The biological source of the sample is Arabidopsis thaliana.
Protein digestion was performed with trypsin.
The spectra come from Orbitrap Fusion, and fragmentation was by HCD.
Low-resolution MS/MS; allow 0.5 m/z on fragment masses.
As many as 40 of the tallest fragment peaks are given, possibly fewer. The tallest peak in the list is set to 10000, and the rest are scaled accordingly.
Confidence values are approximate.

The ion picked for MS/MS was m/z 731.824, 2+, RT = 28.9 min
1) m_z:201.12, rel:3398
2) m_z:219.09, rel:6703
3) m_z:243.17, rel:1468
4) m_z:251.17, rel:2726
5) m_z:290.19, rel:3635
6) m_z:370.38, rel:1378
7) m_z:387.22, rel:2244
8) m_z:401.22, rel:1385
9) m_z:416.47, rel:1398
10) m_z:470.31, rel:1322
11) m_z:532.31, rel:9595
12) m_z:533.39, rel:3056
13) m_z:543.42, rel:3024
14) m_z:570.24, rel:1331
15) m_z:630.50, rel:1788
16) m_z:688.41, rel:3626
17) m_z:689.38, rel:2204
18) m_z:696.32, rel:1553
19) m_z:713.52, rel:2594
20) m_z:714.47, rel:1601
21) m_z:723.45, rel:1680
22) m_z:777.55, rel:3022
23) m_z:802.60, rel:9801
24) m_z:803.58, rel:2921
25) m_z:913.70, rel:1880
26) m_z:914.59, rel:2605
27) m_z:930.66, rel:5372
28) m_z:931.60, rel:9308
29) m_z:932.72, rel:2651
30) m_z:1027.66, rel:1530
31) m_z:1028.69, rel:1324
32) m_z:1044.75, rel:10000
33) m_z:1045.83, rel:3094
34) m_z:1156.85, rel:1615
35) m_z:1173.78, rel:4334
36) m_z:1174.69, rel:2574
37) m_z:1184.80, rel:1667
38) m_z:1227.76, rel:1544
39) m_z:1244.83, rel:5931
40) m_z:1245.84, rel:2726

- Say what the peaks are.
  y2 +TM (251.17); y5 +PPS (532.31); y6 +R (688.41); y7 +N (802.60); y8 +Q (930.66); y9 +N (1044.75); y10 +E (1173.78); y11 +A (1244.83); b2 +SM (219.09); b3 +A (290.19); b8 (931.60); y9-NH3 (1027.66); y11-NH3 (1227.76); b2-H2O (201.12); b4-H2O (401.22); b8-NH3 (914.59); a11 (1184.80); b8-H2O or y8-NH3 (913.70); y7 iso1 (803.58); b8 iso1 (932.72); y9 iso1 (1045.83); y10 iso1 (1174.69); y11 iso1 (1245.84)

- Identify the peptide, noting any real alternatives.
  SMAENQNRPPSTM - firm

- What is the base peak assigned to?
  The m/z 1044.75 peak is y9, meaning the last 9 residues (NQNRPPSTM), charge 1+.

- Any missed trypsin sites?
  Zero missed sites.

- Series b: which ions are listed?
  b2, b3 and b8.